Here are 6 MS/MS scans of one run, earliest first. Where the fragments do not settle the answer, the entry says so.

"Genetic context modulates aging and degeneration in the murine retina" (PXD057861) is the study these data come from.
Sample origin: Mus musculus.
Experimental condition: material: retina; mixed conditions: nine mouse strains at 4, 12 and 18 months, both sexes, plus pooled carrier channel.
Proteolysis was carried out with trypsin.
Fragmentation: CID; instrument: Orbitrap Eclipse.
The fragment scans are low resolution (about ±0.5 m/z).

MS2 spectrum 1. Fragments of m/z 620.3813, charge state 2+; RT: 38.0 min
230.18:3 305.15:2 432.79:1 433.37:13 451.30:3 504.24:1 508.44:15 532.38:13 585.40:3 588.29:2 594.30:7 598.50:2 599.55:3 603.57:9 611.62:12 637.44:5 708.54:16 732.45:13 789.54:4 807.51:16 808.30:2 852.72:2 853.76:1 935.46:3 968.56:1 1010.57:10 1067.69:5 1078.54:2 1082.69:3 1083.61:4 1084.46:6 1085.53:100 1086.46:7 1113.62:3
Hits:
- (+304.21)-VAGAEGK(+304.21) - 50%
Neutral mass: 1238.748 Da
Annotated peaks:
- y1-H2O, 433.37
- y1, 451.30
- y2, 508.44
- b3, 532.38
- b4-H2O, 585.40
- b4, 603.57
- precursor-H2O 2+, 611.62
- y3, 637.44
- y4, 708.54
- b5, 732.45
- b6, 789.54

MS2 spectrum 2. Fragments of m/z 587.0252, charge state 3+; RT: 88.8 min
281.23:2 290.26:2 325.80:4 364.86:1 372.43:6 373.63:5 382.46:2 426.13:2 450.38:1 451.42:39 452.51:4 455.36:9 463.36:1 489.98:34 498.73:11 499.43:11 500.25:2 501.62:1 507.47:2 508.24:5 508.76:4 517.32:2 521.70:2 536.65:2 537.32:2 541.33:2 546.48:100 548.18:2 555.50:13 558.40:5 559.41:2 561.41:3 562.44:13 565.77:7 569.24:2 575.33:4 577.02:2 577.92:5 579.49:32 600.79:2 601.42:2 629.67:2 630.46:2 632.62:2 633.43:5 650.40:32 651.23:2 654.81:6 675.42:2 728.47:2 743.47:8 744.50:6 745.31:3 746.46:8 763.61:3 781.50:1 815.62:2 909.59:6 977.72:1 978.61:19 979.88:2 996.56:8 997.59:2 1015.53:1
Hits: no reliable match
Neutral mass: 1758.054 Da

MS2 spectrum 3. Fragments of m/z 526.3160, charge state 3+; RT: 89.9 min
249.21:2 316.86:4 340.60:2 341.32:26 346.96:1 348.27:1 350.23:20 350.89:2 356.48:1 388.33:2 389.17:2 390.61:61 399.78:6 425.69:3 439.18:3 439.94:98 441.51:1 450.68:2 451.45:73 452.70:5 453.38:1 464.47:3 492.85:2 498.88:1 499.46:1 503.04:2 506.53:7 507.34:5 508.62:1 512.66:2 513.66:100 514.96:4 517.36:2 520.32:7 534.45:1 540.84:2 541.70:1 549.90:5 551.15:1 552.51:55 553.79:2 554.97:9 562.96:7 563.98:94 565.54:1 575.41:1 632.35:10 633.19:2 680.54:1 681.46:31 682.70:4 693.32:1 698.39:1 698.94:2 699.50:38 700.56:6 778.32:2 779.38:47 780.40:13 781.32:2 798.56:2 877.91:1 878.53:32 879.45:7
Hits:
- (+304.21)-GNVGFVFTK(+304.21) - 90%
Mods: a TMTpro tag on the N-terminus and a TMTpro tag on K9
Chemical formula: C62[13C]14H119N13[15N]4O18
Neutral mass: 1575.926 Da
Annotated peaks:
- b4 2+, 316.86
- y3-H2O 2+, 341.32
- y3 2+, 350.23
- b5 2+, 390.61
- y4 2+, 399.78
- b6 2+, 439.94
- y1, 451.45
- b7 2+, 513.66
- y2, 552.51
- b8-H2O 2+, 554.97
- b8 2+, 563.98
- b4, 632.35
- b4 13C, 633.19
- y3, 699.50
- y3 13C, 700.56
- b5, 779.38
- b5 13C, 780.40
- y4, 798.56
- b6, 878.53
- b6 13C, 879.45

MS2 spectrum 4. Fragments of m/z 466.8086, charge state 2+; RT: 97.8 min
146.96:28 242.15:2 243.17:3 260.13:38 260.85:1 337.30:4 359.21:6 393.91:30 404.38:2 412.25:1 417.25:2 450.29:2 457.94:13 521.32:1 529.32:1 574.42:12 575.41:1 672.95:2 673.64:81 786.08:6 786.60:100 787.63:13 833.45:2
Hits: unknown
Neutral mass: 931.603 Da

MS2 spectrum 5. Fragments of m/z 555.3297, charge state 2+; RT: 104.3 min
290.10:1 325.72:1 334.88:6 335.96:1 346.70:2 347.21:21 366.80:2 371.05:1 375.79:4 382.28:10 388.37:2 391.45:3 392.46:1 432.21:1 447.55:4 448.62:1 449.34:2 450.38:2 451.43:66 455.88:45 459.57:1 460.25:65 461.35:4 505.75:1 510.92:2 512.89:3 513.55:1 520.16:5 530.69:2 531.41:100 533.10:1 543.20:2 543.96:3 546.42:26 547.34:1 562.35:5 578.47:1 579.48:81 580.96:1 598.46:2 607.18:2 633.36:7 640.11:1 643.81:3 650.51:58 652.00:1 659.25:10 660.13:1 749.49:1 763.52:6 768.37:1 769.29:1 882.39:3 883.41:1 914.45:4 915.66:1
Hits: no reliable match
Neutral mass: 1108.645 Da

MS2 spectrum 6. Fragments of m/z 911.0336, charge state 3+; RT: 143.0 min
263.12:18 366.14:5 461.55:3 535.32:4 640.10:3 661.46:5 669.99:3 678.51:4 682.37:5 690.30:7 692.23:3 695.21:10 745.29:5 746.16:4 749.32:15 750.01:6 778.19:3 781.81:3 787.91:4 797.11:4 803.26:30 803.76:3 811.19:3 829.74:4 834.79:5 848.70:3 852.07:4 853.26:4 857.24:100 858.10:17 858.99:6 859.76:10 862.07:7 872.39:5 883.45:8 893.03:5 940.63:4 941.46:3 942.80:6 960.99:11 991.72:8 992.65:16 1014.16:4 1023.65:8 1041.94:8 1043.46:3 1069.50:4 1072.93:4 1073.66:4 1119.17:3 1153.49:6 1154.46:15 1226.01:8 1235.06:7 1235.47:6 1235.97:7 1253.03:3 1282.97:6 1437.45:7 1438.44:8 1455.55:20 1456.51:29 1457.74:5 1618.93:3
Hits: unassigned
Neutral mass: 2730.079 Da